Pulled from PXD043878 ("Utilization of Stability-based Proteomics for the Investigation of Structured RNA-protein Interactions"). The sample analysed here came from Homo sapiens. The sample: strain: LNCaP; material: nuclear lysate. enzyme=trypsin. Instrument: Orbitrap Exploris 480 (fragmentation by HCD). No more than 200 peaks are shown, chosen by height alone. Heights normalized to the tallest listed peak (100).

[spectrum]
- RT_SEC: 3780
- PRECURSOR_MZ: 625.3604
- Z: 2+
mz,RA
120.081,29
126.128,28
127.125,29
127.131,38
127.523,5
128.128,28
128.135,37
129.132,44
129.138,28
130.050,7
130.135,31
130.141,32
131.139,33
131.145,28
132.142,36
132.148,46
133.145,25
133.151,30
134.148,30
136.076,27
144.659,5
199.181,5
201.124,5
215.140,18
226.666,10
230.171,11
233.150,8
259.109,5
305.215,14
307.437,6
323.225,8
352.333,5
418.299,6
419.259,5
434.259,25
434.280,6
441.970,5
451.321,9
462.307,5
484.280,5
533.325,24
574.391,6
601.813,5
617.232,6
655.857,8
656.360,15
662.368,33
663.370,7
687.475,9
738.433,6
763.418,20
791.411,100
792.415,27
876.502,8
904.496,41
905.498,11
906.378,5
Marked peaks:
* 791.411 = b4
* 132.148 = reporter ion
* 129.132 = reporter ion
* 904.496 = b5
* 127.131 = reporter ion
* 128.135 = reporter ion
* 132.142 = reporter ion
* 662.368 = b3
* 131.139 = reporter ion
* 130.141 = reporter ion
* 130.135 = reporter ion
* 134.148 = reporter ion
* 133.151 = reporter ion
* 127.125 = reporter ion
* 128.128 = reporter ion
* 129.138 = reporter ion
* 126.128 = reporter ion
* 131.145 = reporter ion
* 792.415 = b4 isotope
* 434.259 = b1
* 133.145 = reporter ion
* 533.325 = b2
* 763.418 = a4
* 215.140 = y2-18
* 305.215 = tag ion
* 905.498 = b5 isotope
* 876.502 = a5
* 233.150 = y2
* 663.370 = b3 isotope
Putative IDs:
- (+304.21)-EVEELILT [very strong, 99%]
Molecular formula: C50[13C]7H97N9[15N]2O19; Theoretical neutral mass: 1248.7138 Da; Error: -6.0 ppm; Share of listed intensity explained: 79%; Organism: Homo sapiens; Measured neutral mass: 1248.706 Da; Peptide ends: one end was not made by the enzyme; Order not shown by the fragments: L7-T8